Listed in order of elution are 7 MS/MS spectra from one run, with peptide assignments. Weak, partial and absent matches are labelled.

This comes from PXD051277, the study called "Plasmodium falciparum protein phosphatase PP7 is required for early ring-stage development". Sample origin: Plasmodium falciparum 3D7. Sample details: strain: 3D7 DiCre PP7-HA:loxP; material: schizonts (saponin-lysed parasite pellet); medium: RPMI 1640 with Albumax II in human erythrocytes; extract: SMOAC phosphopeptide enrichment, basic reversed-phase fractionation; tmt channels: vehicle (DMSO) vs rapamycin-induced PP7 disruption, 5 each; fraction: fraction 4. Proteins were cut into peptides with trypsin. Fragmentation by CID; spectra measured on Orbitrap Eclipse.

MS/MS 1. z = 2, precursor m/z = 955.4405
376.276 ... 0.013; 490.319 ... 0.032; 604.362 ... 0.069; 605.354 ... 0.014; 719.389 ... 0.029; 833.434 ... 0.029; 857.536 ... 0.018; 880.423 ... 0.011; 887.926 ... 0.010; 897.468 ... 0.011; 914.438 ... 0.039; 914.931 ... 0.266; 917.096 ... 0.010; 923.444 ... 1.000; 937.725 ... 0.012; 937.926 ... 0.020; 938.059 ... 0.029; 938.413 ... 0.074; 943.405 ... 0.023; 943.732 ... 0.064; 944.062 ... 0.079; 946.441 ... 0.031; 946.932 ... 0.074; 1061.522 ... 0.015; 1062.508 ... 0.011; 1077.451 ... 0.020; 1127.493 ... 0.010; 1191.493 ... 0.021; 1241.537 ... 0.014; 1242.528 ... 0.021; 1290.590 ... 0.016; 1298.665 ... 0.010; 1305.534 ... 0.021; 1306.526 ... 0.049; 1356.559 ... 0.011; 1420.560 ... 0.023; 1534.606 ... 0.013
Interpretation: [TMT6plex]-NM[Oxidation]ENNNN[Deamidated]NDNNK[TMT6plex], 35%; alternatively [TMT6plex]-NM[Oxidation]ENN[Deamidated]NNNDNNK[TMT6plex], 25%; alternatively [TMT6plex]-NM[Oxidation]EN[Deamidated]NNNNDNNK[TMT6plex], 20%; alternatively [TMT6plex]-NM[Oxidation]ENNN[Deamidated]NNDNNK[TMT6plex], 10%
Fragment annotation, taking the likeliest candidate: [(376.28, "y1"), (490.32, "y2"), (604.36, "y3"), (719.39, "y4"), (833.43, "y5"), (923.44, "parent-CH4SO++"), (946.44, "parent-H2O++"), (946.93, "parent-NH3++"), (1062.51, "y7"), (1077.45, "b7"), (1127.49, "b8-CH4SO"), (1191.49, "b8"), (1242.53, "b9-CH4SO"), (1290.59, "y9"), (1306.53, "b9"), (1356.56, "b10-CH4SO"), (1420.56, "b10"), (1534.61, "b11")]

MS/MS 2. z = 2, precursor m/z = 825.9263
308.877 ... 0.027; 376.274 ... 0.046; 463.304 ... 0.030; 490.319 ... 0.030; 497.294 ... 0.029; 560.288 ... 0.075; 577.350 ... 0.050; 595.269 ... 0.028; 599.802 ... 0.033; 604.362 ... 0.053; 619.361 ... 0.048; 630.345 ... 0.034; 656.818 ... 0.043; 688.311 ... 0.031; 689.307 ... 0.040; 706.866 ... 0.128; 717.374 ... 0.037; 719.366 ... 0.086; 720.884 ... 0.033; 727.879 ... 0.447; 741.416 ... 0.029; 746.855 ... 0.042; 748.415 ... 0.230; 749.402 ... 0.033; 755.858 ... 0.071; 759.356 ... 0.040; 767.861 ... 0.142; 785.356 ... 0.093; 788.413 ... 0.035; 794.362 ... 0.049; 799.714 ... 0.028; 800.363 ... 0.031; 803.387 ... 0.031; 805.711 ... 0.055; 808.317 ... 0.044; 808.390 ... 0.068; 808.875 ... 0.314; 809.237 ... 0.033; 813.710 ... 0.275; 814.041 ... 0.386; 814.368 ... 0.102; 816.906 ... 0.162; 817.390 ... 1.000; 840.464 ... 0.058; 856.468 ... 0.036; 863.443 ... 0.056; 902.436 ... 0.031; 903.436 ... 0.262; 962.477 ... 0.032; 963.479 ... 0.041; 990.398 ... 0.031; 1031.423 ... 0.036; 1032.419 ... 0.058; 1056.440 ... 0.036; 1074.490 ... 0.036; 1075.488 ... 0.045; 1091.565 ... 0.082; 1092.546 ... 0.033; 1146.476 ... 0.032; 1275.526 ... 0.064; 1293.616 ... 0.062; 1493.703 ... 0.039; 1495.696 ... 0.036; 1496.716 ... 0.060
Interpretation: [TMT6plex]-QSNASAN[Deamidated]GNNSK[TMT6plex], 99%
Bonds covered: 9 of 11
Fragment annotation: [(376.27, "y1"), (463.30, "y2"), (577.35, "y3"), (630.35, "b4"), (717.37, "b5"), (748.42, "y5"), (788.41, "b6"), (816.91, "parent-H2O++"), (863.44, "y6"), (903.44, "b7"), (1074.49, "b9"), (1075.49, "b9 iso1"), (1092.55, "y9"), (1293.62, "y11")]

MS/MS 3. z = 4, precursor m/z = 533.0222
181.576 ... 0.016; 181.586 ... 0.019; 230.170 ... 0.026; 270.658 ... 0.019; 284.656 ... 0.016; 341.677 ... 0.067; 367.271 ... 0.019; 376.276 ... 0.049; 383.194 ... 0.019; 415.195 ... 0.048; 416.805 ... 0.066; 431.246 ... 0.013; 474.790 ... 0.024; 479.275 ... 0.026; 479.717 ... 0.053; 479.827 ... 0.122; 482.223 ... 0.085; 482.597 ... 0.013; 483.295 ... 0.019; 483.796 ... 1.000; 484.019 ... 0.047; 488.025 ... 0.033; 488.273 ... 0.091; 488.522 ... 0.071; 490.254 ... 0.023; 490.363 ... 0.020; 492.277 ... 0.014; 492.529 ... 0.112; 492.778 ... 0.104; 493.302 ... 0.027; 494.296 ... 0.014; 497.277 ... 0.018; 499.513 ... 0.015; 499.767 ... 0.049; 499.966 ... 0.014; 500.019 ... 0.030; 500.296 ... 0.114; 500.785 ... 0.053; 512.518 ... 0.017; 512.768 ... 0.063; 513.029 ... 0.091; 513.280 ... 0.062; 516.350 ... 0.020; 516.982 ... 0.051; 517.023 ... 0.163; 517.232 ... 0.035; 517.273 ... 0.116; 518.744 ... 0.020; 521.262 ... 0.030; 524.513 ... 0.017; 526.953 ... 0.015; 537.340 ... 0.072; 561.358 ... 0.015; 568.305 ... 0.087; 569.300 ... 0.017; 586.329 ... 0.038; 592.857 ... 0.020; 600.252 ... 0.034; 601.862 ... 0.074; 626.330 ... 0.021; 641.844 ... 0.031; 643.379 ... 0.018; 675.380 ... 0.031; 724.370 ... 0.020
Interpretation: [TMT6plex]-NSHNM[Oxidation]EN[Deamidated]GS[Phospho]VK[TMT6plex]K[TMT6plex], 90%
Bonds covered: 8 of 11
Fragment annotation: [(230.17, "intact tag"), (284.66, "b3++"), (341.68, "b4++"), (367.27, "y2++"), (376.28, "y1"), (415.20, "b5++"), (416.81, "y3++"), (431.25, "b2"), (479.72, "b6++"), (479.83, "y5-H3PO4++"), (517.02, "parent-CH4SO++++"), (517.27, "parent-CH4SO++++ iso1"), (521.26, "y9+++"), (537.34, "y6-H3PO4++"), (568.31, "b3"), (586.33, "y6++"), (600.25, "b9-H3PO4++"), (601.86, "y7-H3PO4++"), (641.84, "y7-H2O++"), (675.38, "y8-H3PO4++"), (724.37, "y8++")]

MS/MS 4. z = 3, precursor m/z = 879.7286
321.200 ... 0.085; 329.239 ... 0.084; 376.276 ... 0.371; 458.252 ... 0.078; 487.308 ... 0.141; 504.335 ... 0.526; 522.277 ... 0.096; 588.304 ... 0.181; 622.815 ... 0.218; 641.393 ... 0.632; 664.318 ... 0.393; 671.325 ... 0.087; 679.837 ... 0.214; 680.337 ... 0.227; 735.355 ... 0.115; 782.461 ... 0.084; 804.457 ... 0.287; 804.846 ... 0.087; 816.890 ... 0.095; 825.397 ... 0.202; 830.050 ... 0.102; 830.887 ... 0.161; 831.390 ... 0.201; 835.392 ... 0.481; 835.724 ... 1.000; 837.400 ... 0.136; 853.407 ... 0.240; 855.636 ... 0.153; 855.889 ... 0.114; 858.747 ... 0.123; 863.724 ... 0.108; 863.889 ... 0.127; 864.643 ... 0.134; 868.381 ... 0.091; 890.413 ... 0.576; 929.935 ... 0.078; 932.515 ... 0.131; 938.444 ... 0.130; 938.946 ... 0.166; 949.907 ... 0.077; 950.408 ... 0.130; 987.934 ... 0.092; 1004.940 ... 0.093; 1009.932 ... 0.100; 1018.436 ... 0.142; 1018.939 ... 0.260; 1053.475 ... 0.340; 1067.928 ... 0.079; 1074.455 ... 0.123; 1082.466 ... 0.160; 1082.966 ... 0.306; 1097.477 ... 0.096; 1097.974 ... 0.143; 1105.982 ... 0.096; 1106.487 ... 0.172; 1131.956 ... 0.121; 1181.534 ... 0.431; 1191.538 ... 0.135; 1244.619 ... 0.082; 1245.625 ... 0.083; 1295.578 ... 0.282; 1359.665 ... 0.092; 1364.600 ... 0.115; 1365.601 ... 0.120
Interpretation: [TMT6plex]-VSSC[Carbamidomethyl]PEYQNS[Phospho]NEQYHQK[TMT6plex] as its M+1 isotope, 65%; alternatively [TMT6plex]-VSSC[Carbamidomethyl]PEY[Phospho]QN[Deamidated]SNEQYHQK[TMT6plex], 5%
Fragment annotation, taking the likeliest candidate: [(321.20, "y3++"), (329.24, "b1"), (376.28, "y1"), (458.25, "y5-NH3++"), (487.31, "y2-NH3"), (504.34, "y2"), (522.28, "y6-H2O++"), (588.30, "y7++"), (622.82, "y8-H3PO4++"), (641.39, "y3"), (679.84, "y9-H3PO4++"), (680.34, "y9-H3PO4++ iso1"), (804.46, "y4"), (825.40, "y11-H3PO4++"), (932.52, "y5"), (938.44, "y13-H3PO4++"), (938.95, "y13-H3PO4++ iso1"), (1244.62, "y8-H3PO4"), (1245.63, "y8-H3PO4 iso1")]

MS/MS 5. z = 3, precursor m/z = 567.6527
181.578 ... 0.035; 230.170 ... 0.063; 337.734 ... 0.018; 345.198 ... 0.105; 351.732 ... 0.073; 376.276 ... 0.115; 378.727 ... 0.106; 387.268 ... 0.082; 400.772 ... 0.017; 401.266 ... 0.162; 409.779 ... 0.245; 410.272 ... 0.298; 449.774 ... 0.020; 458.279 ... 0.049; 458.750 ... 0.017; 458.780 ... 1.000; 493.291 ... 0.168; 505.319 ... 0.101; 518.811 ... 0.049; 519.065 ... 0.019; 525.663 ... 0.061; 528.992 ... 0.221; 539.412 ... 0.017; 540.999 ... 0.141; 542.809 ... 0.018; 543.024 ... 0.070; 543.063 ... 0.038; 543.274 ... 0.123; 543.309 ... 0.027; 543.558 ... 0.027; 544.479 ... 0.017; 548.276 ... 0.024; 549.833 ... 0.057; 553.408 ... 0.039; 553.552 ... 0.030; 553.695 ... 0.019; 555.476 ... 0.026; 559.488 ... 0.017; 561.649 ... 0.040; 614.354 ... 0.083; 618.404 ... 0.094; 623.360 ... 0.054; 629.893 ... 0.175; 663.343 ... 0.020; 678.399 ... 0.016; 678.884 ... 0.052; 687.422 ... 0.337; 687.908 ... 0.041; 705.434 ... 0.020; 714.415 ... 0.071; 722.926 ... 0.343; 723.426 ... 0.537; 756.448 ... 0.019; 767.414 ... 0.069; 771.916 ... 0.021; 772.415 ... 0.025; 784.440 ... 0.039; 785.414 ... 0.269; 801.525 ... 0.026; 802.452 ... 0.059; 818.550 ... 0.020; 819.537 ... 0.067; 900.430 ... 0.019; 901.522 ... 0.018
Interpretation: [TMT6plex]-DK[TMT6plex]VN[Deamidated]S[Phospho]IEK[TMT6plex], 90%
Bonds covered: 7 of 7
Fragment annotation: [(230.17, "intact tag"), (345.20, "b1"), (351.73, "b2++"), (376.28, "y1"), (401.27, "b3++"), (449.77, "b4-H2O++"), (458.78, "b4++"), (493.29, "b5-H3PO4++"), (505.32, "y2"), (549.83, "b6-H3PO4++"), (561.65, "parent-H2O+++"), (614.35, "b7-H3PO4++"), (618.40, "y3"), (629.89, "y7-H3PO4++"), (663.34, "b7++"), (678.88, "y7++"), (687.42, "y4-H3PO4"), (801.53, "b3"), (802.45, "y5-H3PO4"), (900.43, "y5"), (901.52, "y6-H3PO4")]

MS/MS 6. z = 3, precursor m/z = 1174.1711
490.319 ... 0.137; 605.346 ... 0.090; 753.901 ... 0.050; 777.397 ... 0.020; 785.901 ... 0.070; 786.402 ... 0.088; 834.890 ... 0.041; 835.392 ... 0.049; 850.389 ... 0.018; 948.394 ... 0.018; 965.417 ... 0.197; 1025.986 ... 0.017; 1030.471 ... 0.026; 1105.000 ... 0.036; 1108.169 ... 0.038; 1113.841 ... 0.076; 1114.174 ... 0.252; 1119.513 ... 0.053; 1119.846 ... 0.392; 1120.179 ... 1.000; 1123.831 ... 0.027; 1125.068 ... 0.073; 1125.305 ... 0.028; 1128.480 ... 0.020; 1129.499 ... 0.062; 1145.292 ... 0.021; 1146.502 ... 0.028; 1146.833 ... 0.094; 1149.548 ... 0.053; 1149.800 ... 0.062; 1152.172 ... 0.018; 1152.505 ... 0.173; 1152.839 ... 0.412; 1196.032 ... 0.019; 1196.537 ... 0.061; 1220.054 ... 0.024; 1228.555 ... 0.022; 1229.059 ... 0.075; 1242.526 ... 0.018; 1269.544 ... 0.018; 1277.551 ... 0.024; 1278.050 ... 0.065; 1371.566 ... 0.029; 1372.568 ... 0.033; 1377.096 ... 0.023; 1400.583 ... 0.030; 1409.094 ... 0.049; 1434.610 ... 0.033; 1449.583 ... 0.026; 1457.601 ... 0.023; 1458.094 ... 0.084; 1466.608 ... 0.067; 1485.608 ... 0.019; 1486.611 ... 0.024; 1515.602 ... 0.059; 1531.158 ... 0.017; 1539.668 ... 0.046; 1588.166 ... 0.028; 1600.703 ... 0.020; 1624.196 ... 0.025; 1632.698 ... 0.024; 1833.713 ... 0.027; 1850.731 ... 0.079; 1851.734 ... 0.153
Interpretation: [TMT6plex]-DNNNYDYNENSYDK[TMT6plex]NS[Phospho]M[Oxidation]YDDNK[TMT6plex] as its M+2 isotope, 98%
Bonds covered: 10 of 21
Fragment annotation: [(490.32, "y2"), (605.35, "y3"), (785.90, "y9-H3PO4++"), (786.40, "y9-H3PO4++ iso1"), (834.89, "y9++"), (835.39, "y9++ iso1"), (850.39, "b5"), (948.39, "b6-NH3"), (965.42, "b6"), (1030.47, "y6"), (1128.48, "b7"), (1152.17, "parent-CH4SO+++"), (1152.51, "b15-H2O++"), (1228.56, "y16-H3PO4++"), (1229.06, "y16-H3PO4++ iso1"), (1242.53, "b8"), (1269.54, "b17-H3PO4++"), (1277.55, "y16++"), (1278.05, "y16++ iso1"), (1371.57, "b9"), (1372.57, "b9 iso1"), (1485.61, "b10"), (1486.61, "b10 iso1"), (1833.71, "b13-NH3"), (1850.73, "b13"), (1851.73, "b13 iso1")]

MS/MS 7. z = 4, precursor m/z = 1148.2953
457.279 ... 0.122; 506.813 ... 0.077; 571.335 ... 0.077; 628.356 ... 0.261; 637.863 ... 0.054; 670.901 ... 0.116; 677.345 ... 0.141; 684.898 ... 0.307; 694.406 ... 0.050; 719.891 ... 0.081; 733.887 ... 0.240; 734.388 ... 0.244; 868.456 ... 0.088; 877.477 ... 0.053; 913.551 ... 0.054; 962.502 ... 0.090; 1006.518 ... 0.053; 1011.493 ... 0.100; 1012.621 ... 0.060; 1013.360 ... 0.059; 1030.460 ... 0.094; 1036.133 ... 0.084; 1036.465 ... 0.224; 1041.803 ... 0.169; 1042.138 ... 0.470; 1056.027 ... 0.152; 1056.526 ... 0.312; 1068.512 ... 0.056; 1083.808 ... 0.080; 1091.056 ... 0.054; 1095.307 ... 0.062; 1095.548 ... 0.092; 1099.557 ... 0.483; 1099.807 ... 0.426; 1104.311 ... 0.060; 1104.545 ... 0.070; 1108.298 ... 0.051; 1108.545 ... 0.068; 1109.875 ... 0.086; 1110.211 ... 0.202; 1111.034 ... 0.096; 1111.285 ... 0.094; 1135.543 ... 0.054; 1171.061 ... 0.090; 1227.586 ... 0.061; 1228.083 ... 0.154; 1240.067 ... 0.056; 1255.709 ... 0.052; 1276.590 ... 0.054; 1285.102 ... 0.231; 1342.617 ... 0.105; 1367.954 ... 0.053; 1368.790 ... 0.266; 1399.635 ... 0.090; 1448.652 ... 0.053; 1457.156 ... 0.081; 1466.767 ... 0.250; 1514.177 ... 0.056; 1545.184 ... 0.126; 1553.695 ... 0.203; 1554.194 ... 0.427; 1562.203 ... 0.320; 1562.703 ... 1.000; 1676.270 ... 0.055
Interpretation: [TMT6plex]-K[TMT6plex]NET[Phospho]VENIPNNNDN[Deamidated]NNDSSSNNK[TMT6plex]EEEC[Carbamidomethyl]LNNK[TMT6plex] as its M+1 isotope, 35%; alternatively [TMT6plex]-K[TMT6plex]NET[Phospho]VENIPNNN[Deamidated]DNNNDSSSNNK[TMT6plex]EEEC[Carbamidomethyl]LNNK[TMT6plex] as its M+1 isotope, 20%; alternatively [TMT6plex]-K[TMT6plex]NET[Phospho]VENIPNNNDNNN[Deamidated]DSSSNNK[TMT6plex]EEEC[Carbamidomethyl]LNNK[TMT6plex] as its M+1 isotope, 15%; alternatively [TMT6plex]-K[TMT6plex]NET[Phospho]VENIPNNNDNN[Deamidated]NDSSSNNK[TMT6plex]EEEC[Carbamidomethyl]LNNK[TMT6plex] as its M+1 isotope, 5%
Fragment annotation, taking the likeliest candidate: [(457.28, "b4-H3PO4++"), (506.81, "b5-H3PO4++"), (571.34, "b6-H3PO4++"), (628.36, "b7-H3PO4++"), (677.35, "b7++"), (684.90, "b8-H3PO4++"), (733.89, "b8++"), (734.39, "b8++ iso1"), (868.46, "y10++"), (877.48, "y5"), (913.55, "b4-H3PO4"), (1006.52, "y6"), (1012.62, "b5-H3PO4"), (1041.80, "y23+++"), (1042.14, "y23+++ iso1"), (1056.03, "y14++"), (1056.53, "y14++ iso1"), (1068.51, "b14++"), (1104.55, "y15-H2O++"), (1227.59, "y17++"), (1228.08, "y17++ iso1"), (1240.07, "b17++"), (1255.71, "b7-H3PO4"), (1276.59, "y18-NH3++"), (1285.10, "y18++"), (1342.62, "y19++"), (1368.79, "b8-H3PO4"), (1399.64, "y20++"), (1466.77, "b8"), (1553.70, "y23-NH3++"), (1554.19, "y23-NH3++ iso1"), (1562.20, "y23++"), (1562.70, "y23++ iso1")]